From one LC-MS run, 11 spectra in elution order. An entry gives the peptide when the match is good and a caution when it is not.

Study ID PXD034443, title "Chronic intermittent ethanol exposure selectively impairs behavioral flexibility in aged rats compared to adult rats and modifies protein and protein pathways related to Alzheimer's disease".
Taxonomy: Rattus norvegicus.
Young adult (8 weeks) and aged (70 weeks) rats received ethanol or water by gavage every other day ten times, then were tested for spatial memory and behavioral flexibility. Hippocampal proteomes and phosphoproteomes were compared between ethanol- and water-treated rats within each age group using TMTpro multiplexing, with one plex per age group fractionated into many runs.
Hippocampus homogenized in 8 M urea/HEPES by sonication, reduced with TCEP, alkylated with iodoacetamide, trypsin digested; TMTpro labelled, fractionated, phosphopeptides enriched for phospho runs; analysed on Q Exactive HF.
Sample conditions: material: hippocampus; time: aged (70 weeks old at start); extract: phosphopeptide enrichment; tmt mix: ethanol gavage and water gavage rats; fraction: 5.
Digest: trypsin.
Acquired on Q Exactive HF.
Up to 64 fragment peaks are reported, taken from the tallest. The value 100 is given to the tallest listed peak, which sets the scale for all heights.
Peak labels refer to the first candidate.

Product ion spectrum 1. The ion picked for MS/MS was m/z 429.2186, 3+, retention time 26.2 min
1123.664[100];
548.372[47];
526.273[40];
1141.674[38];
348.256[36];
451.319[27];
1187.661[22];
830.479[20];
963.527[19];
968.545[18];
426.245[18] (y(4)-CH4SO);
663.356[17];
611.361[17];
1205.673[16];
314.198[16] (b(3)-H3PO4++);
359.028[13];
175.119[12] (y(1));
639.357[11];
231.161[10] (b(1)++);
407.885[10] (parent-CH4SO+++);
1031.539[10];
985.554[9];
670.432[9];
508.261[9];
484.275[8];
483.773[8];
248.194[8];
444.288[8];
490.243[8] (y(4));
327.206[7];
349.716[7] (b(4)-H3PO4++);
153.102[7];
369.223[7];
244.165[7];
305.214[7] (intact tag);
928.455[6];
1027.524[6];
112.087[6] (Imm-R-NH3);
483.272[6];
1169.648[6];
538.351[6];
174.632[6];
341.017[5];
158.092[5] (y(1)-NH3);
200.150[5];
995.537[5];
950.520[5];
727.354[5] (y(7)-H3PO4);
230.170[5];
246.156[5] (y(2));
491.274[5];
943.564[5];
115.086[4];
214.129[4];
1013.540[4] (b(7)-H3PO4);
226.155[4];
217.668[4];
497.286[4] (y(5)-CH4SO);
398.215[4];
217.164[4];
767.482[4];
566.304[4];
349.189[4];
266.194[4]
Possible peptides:
1. [+304.2071]-RPS[+79.9663]APM[+15.9949]AR (confidence 90%)
Mods: a TMTpro tag on the N-terminus, phosphorylation on S3 and oxidation on M6; Cleavages seen: 4 of 7

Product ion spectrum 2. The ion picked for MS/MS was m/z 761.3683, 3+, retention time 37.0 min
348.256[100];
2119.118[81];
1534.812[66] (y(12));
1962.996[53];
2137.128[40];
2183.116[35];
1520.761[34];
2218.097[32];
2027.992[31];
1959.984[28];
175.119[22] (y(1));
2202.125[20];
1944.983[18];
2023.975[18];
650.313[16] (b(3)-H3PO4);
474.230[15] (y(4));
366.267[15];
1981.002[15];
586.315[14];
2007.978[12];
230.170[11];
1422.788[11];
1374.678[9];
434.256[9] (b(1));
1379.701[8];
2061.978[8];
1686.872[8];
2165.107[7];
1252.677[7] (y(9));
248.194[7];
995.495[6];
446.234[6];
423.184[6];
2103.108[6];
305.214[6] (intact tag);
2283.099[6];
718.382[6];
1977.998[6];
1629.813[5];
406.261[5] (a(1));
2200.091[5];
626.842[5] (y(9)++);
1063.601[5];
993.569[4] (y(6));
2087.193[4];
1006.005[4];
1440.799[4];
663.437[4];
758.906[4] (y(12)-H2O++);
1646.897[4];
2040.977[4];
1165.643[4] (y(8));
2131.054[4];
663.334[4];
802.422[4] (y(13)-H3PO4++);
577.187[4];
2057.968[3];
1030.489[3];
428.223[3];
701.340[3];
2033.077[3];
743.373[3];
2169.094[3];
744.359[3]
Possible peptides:
1. [+304.2071]-EM[+15.9949]S[+79.9663]PGQSTASK[+304.2071]PSDR (confidence 99%)
Mods: a TMTpro tag on the N-terminus, oxidation on M2, phosphorylation on S3 and a TMTpro tag on K11; Cleavages seen: 7 of 14

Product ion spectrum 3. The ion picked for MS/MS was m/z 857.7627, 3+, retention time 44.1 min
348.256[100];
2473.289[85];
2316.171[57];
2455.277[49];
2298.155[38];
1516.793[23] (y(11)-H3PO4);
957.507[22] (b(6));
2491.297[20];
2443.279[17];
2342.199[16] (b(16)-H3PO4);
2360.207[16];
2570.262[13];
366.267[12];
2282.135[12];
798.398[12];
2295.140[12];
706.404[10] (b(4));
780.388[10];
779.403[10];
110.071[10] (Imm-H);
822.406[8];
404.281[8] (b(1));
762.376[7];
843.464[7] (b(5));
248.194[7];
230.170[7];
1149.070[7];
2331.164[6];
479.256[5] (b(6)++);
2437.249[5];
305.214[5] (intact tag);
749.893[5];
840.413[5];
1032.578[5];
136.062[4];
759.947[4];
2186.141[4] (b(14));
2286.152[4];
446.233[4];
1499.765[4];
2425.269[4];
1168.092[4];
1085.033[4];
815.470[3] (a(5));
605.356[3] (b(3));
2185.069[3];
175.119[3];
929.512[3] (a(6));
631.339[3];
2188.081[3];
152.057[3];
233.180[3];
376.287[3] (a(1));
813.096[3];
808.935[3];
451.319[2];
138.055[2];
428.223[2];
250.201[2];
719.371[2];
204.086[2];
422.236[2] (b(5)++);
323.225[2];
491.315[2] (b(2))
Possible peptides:
1. [+304.2071]-VSNTHNPPSDRDK[+304.2071]ESS[+79.9663]I (confidence 50%)
2. [+304.2071]-VSNTHNPPSDRDK[+304.2071]ES[+79.9663]SI (confidence 40%)
3. [+304.2071]-VSNTHNPPS[+79.9663]DRDK[+304.2071]ESSI (confidence 5%)
The doubt is over which residue is modified.

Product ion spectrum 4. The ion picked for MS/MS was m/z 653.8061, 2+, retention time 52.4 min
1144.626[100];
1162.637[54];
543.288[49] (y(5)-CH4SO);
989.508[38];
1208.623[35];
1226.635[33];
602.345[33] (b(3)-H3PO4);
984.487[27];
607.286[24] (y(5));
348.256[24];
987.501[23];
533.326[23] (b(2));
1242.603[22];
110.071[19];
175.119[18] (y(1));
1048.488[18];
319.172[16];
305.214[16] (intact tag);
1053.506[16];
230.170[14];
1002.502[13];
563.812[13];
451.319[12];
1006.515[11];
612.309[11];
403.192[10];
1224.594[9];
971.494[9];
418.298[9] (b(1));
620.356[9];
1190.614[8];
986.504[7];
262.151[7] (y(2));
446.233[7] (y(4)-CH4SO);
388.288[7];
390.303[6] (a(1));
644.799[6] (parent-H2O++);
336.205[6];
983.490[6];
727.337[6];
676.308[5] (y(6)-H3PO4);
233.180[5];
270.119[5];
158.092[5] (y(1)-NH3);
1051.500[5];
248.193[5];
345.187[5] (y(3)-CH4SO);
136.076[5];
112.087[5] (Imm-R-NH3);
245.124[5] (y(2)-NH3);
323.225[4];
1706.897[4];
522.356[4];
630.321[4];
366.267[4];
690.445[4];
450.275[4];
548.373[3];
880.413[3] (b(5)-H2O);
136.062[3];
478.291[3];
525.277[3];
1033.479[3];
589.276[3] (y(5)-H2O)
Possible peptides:
1. [+304.2071]-LDS[+79.9663]PTM[+15.9949]SR (confidence 98%)
Mods: a TMTpro tag on the N-terminus, phosphorylation on S3 and oxidation on M6; Cleavages seen: 5 of 7

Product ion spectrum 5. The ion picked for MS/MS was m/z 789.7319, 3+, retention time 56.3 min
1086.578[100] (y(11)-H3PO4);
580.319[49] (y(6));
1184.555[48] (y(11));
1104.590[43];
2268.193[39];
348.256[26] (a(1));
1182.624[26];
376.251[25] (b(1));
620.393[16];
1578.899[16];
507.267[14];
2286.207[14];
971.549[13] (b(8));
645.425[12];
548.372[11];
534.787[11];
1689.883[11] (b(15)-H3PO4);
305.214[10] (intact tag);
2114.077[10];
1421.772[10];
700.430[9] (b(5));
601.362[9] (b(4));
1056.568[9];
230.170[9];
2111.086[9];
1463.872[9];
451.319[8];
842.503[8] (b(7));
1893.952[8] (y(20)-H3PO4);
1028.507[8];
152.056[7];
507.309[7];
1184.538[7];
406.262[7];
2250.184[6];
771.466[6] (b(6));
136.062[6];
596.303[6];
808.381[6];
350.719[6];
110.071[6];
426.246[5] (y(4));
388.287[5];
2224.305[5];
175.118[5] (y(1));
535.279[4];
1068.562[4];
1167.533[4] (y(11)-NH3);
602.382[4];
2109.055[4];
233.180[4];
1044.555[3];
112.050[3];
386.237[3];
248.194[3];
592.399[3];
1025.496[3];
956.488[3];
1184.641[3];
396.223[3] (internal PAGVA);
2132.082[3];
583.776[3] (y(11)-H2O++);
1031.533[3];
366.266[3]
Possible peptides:
1. [+304.2071]-APAGVAAEPDPPRSS[+79.9663]PGPGPR (confidence 85%)
2. [+304.2071]-APAGVAAEPDPPRS[+79.9663]SPGPGPR (confidence 10%)
The doubt is over which residue is modified.
Mods: a TMTpro tag on the N-terminus and phosphorylation on S15; Cleavages seen: 10 of 20

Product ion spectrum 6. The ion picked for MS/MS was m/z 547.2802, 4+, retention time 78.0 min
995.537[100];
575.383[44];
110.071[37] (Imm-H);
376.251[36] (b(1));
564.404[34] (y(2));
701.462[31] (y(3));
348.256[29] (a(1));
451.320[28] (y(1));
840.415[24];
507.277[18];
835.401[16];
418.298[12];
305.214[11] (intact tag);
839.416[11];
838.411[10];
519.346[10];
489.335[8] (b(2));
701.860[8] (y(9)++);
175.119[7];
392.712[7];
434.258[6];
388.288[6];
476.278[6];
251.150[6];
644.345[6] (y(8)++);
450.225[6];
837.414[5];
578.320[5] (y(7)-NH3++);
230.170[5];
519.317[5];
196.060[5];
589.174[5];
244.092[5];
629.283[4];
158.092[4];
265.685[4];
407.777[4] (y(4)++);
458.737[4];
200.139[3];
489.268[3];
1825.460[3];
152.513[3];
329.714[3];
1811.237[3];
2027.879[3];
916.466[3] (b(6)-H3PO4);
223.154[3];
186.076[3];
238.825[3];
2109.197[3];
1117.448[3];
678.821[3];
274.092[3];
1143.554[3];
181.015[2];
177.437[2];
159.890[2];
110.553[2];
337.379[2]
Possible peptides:
1. [+304.2071]-ALS[+79.9663]QDDQDDIHLK[+304.2071] (confidence 99%)
Mods: a TMTpro tag on the N-terminus, phosphorylation on S3 and a TMTpro tag on K13; Cleavages seen: 8 of 12

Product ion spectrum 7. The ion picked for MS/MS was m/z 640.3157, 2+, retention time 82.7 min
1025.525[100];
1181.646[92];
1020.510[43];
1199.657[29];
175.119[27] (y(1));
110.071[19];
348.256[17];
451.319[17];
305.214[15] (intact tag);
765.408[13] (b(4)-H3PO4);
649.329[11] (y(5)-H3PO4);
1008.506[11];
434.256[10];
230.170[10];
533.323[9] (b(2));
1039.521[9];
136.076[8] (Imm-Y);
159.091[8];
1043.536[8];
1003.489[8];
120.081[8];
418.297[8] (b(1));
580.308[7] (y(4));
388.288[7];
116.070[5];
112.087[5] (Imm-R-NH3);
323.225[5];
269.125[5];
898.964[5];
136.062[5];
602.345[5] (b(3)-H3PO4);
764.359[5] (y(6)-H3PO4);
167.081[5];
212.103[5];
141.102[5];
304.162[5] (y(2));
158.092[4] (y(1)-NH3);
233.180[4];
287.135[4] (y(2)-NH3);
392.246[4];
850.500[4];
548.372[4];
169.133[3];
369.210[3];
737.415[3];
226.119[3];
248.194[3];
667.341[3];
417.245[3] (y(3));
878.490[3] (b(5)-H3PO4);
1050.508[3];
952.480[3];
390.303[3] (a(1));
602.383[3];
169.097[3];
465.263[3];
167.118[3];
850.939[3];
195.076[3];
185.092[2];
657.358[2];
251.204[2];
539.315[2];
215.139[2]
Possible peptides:
1. [+304.2071]-IDS[+79.9663]YIER (confidence 99%)
Mods: a TMTpro tag on the N-terminus and phosphorylation on S3; Cleavages seen: 6 of 6

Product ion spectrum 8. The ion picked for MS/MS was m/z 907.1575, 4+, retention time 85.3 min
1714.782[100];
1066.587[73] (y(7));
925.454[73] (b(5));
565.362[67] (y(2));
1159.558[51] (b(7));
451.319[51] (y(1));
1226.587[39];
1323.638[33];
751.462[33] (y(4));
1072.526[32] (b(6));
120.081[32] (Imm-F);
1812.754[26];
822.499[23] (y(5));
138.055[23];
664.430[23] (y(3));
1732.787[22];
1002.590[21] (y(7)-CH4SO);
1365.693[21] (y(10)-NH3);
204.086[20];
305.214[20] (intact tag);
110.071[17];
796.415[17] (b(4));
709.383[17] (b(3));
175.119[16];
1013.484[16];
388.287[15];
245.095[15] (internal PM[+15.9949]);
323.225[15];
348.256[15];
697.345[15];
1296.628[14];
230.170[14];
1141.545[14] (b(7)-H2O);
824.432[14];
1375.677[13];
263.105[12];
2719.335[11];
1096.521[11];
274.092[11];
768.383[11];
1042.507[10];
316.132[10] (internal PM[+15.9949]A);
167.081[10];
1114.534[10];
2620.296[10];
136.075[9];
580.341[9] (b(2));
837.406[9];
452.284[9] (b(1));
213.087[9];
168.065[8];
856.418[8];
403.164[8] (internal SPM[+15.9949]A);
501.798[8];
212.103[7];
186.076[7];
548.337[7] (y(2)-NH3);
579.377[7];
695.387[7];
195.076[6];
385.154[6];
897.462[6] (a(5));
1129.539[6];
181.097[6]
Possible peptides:
1. [+304.2071]-FQESEFSS[+79.9663]SQGEDENSAQTSPM[+15.9949]ASVNK[+304.2071] (confidence 55%)
2. [+304.2071]-FQESEFSSS[+79.9663]QGEDENSAQTSPM[+15.9949]ASVNK[+304.2071] (confidence 15%)
3. [+304.2071]-FQESEFSSSQGEDENS[+79.9663]AQTSPM[+15.9949]ASVNK[+304.2071] (confidence 10%)
4. [+304.2071]-FQESEFSSSQGEDENSAQTS[+79.9663]PM[+15.9949]ASVNK[+304.2071] (confidence 10%)
The doubt is over which residue is modified.

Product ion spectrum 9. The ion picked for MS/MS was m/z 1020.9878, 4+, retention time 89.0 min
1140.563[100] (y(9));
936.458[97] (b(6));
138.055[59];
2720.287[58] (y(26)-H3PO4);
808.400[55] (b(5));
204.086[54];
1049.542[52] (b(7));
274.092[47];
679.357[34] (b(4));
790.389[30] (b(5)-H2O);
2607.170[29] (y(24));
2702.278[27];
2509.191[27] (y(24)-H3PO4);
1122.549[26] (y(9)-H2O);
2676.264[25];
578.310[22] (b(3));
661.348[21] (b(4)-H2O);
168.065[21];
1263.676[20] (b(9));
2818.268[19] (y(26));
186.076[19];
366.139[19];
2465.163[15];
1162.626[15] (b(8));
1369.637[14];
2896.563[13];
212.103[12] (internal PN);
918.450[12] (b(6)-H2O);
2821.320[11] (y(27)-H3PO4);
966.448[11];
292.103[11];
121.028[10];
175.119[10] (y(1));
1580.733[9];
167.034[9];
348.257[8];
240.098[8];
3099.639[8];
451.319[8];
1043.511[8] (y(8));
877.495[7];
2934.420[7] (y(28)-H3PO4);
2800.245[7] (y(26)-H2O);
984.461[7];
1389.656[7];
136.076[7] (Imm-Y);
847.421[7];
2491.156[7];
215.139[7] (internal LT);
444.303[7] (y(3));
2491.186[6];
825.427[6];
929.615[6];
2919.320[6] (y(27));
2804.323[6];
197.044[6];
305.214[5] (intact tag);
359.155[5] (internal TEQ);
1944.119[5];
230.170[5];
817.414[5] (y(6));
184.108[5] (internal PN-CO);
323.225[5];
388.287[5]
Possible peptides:
1. [+304.2071]-GSETEQLLTPNPGYGTQAGTS[+79.9663]PAPTTPPEEEDLRR (confidence 35%)
2. [+304.2071]-GSETEQLLTPNPGYGTQAGTSPAPTT[+79.9663]PPEEEDLRR (confidence 30%)
3. [+304.2071]-GSETEQLLTPNPGYGT[+79.9663]QAGTSPAPTTPPEEEDLRR (confidence 10%)
4. [+304.2071]-GSETEQLLTPNPGYGTQAGTSPAPT[+79.9663]TPPEEEDLRR (confidence 10%)
The doubt is over which residue is modified.

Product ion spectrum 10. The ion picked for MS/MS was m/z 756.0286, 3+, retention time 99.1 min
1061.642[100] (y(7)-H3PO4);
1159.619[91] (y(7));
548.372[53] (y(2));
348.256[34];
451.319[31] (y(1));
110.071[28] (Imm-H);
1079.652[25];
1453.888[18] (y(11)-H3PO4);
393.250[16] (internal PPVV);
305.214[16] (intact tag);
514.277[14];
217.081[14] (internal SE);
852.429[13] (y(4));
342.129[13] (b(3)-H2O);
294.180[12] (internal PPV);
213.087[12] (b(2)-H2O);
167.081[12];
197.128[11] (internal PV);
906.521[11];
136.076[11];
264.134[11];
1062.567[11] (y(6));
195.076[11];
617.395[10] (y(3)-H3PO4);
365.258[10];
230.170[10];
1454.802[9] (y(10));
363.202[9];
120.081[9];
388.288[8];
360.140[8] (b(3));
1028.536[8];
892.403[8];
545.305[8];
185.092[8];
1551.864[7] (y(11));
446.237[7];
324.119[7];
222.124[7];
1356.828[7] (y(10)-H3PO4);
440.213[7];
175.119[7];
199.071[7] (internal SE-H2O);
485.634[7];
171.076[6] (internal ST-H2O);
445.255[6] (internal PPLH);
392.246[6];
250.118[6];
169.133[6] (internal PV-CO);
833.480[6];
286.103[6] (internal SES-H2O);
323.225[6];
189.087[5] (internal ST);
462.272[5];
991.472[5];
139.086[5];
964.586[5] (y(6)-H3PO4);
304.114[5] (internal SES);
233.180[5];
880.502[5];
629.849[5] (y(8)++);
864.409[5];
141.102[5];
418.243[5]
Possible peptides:
1. [+42.0106]-TSESTS[+79.9663]PPVVPPLHS[+79.9663]PK[+304.2071] (confidence 70%)
2. [+42.0106]-TSES[+79.9663]TSPPVVPPLHS[+79.9663]PK[+304.2071] (confidence 15%)
3. [+42.0106]-TS[+79.9663]ESTSPPVVPPLHS[+79.9663]PK[+304.2071] (confidence 5%)
4. [+42.0106]-TSEST[+79.9663]SPPVVPPLHS[+79.9663]PK[+304.2071] (confidence 5%)
The doubt is over which residue is modified.

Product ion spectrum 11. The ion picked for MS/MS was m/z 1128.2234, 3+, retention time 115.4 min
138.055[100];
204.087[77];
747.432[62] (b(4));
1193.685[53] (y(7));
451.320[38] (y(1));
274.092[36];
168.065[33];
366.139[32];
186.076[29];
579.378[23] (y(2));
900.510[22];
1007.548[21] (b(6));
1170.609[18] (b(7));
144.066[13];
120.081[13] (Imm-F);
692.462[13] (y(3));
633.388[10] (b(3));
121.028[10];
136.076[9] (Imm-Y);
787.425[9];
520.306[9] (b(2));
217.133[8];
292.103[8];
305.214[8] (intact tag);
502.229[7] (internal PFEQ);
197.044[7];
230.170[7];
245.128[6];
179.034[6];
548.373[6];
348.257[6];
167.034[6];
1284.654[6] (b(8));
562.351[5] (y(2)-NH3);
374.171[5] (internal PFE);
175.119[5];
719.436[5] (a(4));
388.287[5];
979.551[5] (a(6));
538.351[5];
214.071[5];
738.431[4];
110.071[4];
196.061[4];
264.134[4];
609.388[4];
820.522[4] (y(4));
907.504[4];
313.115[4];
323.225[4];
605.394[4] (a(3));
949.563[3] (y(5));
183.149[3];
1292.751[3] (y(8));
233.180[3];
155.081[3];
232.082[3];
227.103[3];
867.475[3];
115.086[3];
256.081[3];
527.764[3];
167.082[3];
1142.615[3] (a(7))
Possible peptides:
1. [+304.2071]-NTLNPYYNES[+79.9663]FSFEVPFEQIQK[+304.2071] (confidence 60%)
2. [+304.2071]-NTLNPYYNESFS[+79.9663]FEVPFEQIQK[+304.2071] (confidence 40%)
The doubt is over which residue is modified.